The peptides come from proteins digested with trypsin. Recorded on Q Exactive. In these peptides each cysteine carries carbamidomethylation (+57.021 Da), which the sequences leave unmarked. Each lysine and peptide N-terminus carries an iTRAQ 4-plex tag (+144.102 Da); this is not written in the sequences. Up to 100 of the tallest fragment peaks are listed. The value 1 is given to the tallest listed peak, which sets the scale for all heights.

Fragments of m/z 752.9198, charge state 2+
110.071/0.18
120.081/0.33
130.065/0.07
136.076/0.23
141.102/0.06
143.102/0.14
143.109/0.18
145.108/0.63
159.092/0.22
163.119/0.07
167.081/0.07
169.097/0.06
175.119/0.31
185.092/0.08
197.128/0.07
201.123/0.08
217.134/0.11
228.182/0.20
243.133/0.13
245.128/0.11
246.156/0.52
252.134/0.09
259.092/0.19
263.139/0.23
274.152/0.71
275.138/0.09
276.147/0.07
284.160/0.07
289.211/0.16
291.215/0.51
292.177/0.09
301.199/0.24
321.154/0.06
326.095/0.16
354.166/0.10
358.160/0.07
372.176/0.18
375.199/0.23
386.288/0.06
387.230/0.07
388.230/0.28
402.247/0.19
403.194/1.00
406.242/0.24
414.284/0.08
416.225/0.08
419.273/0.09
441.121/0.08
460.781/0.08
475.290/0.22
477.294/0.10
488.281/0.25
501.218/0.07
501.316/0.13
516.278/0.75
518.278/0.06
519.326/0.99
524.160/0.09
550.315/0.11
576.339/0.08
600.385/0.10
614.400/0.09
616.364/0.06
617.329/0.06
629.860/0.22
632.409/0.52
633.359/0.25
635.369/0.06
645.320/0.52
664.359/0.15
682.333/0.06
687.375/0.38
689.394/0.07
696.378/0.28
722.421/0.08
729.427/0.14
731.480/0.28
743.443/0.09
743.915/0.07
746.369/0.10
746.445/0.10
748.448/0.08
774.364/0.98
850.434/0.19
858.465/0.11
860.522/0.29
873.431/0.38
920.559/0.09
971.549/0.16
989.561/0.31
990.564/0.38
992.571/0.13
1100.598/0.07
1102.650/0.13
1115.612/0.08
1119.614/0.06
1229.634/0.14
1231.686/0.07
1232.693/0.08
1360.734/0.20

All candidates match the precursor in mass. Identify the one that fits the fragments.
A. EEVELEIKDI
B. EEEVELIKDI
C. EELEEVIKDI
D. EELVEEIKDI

Pick C, EELEEVIKDI. Match counts for b and y ions: 9 for A, 9 for B, 15 for C and 11 for D.

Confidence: 99%
Peak labels:
145.108  whole tag
243.133  internal EL
246.156  a1
259.092  internal EE
274.152  b1
354.166  internal ELE-H2O
358.160  internal EEV
372.176  internal ELE
375.199  a2
386.288  internal IK
388.230  internal KD
403.194  b2
488.281  a3
501.218  internal ELEE
501.316  y3-H2O
516.278  b3
519.326  y3
600.385  internal VIKD
614.400  y4-H2O
617.329  a4
629.860  b8++
632.409  y4
645.320  b4
687.375  b9++
731.480  y5
743.915  prec-H2O++
746.369  a5
774.364  b5
860.522  y6
873.431  b6
971.549  y7-H2O
989.561  y7
990.564  y7 iso1
1102.650  y8
1231.686  y9
1232.693  y9 iso1